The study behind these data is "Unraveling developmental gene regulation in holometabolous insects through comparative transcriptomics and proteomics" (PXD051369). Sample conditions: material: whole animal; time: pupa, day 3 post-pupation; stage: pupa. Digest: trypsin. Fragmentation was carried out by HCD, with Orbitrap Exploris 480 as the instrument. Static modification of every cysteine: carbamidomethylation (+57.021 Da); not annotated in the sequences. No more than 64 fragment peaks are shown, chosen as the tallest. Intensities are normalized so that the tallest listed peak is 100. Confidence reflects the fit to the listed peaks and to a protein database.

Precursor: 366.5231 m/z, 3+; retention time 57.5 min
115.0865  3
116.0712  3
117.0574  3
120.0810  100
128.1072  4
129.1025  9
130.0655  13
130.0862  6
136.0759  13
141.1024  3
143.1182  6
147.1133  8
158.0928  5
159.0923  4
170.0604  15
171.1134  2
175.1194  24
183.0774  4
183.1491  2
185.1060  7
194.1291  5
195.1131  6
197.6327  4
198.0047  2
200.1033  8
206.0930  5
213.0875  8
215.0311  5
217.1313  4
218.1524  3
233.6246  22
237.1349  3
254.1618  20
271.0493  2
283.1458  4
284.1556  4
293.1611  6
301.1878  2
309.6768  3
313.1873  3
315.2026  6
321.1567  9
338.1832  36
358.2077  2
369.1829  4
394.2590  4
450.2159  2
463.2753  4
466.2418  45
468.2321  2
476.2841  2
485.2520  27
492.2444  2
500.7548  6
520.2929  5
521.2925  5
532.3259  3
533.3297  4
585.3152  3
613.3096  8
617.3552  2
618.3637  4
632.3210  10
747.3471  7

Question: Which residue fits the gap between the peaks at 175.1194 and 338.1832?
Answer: Taking the difference yields 163.0638, in agreement with tyrosine (Y), residue mass 163.0633.

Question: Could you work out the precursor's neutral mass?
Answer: 1096.547 Da. Working: subtract the proton mass 1.00728 from the m/z, then multiply by 3.

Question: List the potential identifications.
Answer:
* PRPDFFYR - 99%

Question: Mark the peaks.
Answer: imm. F (120.0810), imm. Y (136.0759), y1-NH3 (158.0928), y1 (175.1194), int PD (213.0875), b4++ (233.6246), b2-NH3 (237.1349), b2 (254.1618), y2-NH3 (321.1567), y2 (338.1832), b4 (466.2418), y3 (485.2520), y7-NH3++ (492.2444), y7++ (500.7548), a5 (585.3152), b5 (613.3096), y4 (632.3210), y5 (747.3471)

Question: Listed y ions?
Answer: y1, y2, y3, y4, y5 and y7.

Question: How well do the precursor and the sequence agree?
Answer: The theoretical value, m/z 366.5224, yields a relative error of +1.9 ppm.

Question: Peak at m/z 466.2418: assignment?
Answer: The peak at m/z 466.2418 belongs to b4, i.e. the first 4 residues (PRPD), charge 1+.

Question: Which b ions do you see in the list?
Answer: b2, b4 and b5.